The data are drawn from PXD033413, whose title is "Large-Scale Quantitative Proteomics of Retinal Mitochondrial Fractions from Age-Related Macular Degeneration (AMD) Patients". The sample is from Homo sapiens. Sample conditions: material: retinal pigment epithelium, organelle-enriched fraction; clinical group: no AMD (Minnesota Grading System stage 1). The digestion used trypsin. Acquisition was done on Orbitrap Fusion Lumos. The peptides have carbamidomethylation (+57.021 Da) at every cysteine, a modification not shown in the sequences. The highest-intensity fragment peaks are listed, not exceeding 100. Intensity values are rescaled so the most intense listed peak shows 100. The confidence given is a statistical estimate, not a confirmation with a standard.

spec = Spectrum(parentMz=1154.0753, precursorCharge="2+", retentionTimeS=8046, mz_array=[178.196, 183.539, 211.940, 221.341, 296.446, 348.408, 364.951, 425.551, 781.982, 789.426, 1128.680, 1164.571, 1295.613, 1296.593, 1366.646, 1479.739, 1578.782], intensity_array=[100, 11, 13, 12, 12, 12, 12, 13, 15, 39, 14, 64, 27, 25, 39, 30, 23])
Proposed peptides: {"WVDTQVVLAMPYDTPVPGYR": "90%"}
Mods: none
Elemental formula: C107H159N25O30S
Backbone bonds with an ion: 5 of 19
Neutral mass: 2306.136 Da
Order not shown by the fragments: W1-V7, P11-D13, T14-R20
Peaks accounted for: 1164.571 (y10) | 789.426 (y7) | 1366.646 (y12) | 1479.739 (y13) | 1295.613 (y11)